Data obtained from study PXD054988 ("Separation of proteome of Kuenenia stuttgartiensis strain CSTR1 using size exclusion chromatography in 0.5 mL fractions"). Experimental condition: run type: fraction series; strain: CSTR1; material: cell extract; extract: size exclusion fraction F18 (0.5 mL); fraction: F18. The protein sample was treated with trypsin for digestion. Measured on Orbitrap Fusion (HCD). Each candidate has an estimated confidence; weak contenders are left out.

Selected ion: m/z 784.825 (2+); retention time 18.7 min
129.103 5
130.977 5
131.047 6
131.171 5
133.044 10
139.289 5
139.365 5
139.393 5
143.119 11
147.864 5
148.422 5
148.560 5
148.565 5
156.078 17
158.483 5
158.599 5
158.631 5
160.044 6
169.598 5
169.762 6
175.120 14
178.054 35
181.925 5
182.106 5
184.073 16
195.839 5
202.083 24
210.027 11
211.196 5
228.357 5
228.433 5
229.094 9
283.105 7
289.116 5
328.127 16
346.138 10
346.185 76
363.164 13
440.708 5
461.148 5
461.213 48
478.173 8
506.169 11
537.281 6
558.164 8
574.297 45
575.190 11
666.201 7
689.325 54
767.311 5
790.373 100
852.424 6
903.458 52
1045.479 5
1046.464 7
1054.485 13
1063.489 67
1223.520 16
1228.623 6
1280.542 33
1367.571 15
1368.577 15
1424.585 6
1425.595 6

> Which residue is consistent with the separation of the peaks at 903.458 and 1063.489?
For a gap of 160.031, the match is cysteine (C) with carbamidomethylation, with residue mass 160.031.

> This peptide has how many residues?
Its length is 14 residues.

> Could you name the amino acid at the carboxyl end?
That is arginine (R).

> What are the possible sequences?
(+57.02)-SGSGC(+57.02)C(+57.02)LTDIDGNR (probable)

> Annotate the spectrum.
y7 = 790.37 | y3 = 346.19 | y9 = 1063.49 | y6 = 689.33 | y8 = 903.46 | y4 = 461.21 | y5 = 574.30 | y11 = 1280.54 | b2 = 202.08 | b2-H2O = 184.07 | b4-H2O = 328.13 | y10 = 1223.52 | y12 M+1 = 1368.58 | y12 = 1367.57 | y1 = 175.12 | b5 = 506.17 | b4 = 346.14 | immonium C(cam) = 133.04 | a5 = 478.17 | y9-NH3 = 1046.46 | b6 = 666.20 | y13 M+1 = 1425.60 | y13 = 1424.59 | b3 = 289.12 | y9-H2O = 1045.48